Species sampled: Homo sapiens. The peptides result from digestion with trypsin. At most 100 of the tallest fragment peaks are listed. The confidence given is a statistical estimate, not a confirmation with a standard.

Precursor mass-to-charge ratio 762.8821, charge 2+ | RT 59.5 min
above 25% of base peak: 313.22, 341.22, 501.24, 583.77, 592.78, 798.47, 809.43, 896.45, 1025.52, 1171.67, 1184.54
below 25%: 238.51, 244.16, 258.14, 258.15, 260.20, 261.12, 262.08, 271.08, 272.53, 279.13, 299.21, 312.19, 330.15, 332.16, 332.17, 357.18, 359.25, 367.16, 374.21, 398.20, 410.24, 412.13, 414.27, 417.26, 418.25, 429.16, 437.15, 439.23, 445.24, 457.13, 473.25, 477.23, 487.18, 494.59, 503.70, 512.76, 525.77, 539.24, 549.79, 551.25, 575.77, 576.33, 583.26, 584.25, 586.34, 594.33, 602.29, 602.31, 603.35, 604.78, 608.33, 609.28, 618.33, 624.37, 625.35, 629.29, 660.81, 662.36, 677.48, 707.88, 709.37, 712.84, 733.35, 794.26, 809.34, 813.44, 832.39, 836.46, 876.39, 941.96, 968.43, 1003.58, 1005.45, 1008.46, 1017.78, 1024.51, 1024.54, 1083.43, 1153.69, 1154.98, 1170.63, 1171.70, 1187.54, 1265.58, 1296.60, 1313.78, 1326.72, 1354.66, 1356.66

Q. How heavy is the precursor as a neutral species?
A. The m/z less the proton mass (1.00728), all multiplied by 2, is 1523.750 Da.

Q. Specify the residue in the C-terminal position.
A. Lysine (K).

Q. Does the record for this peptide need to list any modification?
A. Yes, carbamidomethylation on C5 and carbamidomethylation on C9.

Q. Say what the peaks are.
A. 260.20 is y2 | 313.22 is a4 | 341.22 is b4 | 437.15 is internal-FC[Carbamidomethyl]E | 473.25 is a5 | 501.24 is b5 | 512.76 is y8(2+) | 583.77 is y9-H2O(2+) | 592.78 is y9(2+) | 662.36 is y5 | 809.43 is y6 | 896.45 is y7 | 1005.45 is b9-H2O | 1024.51 is y8 | 1184.54 is y9 | 1265.58 is b11 | 1354.66 is y11

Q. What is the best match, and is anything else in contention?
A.
  AVGLC[Carbamidomethyl]QSFC[Carbamidomethyl]ELLK (confidence 99%)

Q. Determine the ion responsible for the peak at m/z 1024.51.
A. At m/z 1024.51: y8, corresponding to the last 8 residues (QSFCELLK), charge 1+.

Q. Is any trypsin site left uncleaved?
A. There are none.

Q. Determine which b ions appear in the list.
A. b4, b5 and b11.

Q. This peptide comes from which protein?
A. Importin-11 (IPO11, Q9UI26), residues 726 to 738.